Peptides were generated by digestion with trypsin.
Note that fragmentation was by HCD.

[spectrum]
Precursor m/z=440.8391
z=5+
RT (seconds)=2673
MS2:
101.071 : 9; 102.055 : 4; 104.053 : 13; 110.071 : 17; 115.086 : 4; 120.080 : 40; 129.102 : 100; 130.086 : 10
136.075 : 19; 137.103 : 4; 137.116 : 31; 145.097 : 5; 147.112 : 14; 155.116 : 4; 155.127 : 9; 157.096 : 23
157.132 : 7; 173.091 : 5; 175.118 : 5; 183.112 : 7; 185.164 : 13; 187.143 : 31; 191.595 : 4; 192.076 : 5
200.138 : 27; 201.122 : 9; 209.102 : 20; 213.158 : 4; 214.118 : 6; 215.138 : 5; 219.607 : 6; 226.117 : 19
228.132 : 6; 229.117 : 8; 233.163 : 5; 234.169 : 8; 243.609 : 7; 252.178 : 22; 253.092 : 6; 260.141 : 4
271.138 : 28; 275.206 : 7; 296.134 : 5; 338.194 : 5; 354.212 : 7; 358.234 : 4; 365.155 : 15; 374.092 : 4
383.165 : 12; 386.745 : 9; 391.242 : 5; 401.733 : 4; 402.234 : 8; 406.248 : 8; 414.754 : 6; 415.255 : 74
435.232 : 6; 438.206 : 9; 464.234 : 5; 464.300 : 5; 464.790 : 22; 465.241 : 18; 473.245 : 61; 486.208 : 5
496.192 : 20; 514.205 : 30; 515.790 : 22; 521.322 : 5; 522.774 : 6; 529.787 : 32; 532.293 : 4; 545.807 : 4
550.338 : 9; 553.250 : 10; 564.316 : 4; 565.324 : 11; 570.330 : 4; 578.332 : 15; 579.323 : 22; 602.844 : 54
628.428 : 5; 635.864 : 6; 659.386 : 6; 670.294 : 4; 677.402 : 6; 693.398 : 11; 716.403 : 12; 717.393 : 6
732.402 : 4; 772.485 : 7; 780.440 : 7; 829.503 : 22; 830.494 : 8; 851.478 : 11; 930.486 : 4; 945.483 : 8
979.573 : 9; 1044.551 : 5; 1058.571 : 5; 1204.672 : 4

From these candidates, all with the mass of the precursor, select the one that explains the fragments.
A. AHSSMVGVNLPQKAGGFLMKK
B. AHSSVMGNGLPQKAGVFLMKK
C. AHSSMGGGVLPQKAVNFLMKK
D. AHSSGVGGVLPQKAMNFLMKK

AHSSMVGVNLPQKAGGFLMKK, candidate A. Match counts for b and y ions: 16 for A, 7 for B, 8 for C and 7 for D.

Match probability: 99%
Explained peaks: 101.071 imm(Q); 104.053 imm(M); 110.071 imm(H); 120.080 imm(F); 129.102 y1-H2O; 130.086 y1-NH3; 147.112 y1; 209.102 b2; 271.138 internal-GVN; 275.206 y2; 296.134 b3; 354.212 internal-PQK; 365.155 b4-H2O; 383.165 b4; 402.234 y11 3+; 406.248 y3; 486.208 a5; 496.192 b5-H2O; 514.205 b5; 545.807 y10-NH3 2+; 602.844 y11 2+; 659.386 y12 2+; 670.294 b7; 716.403 y13 2+; 780.440 y7; 851.478 y8; 979.573 y9; 1204.672 y11